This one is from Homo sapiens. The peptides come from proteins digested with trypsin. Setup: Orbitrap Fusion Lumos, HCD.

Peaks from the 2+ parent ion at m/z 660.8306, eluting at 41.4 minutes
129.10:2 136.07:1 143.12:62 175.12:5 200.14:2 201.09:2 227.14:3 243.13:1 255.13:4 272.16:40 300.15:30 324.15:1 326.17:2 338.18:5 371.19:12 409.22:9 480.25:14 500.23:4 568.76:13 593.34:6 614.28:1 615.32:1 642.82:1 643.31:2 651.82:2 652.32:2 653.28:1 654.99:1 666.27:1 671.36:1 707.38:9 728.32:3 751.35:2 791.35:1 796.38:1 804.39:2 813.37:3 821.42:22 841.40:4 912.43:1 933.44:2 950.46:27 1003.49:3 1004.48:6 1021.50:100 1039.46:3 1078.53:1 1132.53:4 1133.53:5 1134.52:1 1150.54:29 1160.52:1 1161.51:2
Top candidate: [+57.0215]-LEAENNLAAYR
Assignment confidence: 0.80
Fragment assignments:
| m/z | ion |
|---|---|
| 136.07 | imm(Y) |
| 143.12 | a1 |
| 175.12 | y1 |
| 201.09 | internal EA |
| 272.16 | a2 |
| 300.15 | b2 |
| 338.18 | y2 |
| 371.19 | b3 |
| 409.22 | y3 |
| 480.25 | y4 |
| 500.23 | b4 |
| 593.34 | y5 |
| 614.28 | b5 |
| 651.82 | prec-H2O 2+ |
| 652.32 | prec-H2O 2+ isotope |
| 707.38 | y6 |
| 728.32 | b6 |
| 804.39 | y7-NH3 |
| 821.42 | y7 |
| 841.40 | b7 |
| 912.43 | b8 |
| 933.44 | y8-NH3 |
| 950.46 | y8 |
| 1003.49 | y9-H2O |
| 1004.48 | y9-NH3 |
| 1021.50 | y9 |
| 1132.53 | y10-H2O |
| 1133.53 | y10-H2O isotope |
| 1150.54 | y10 |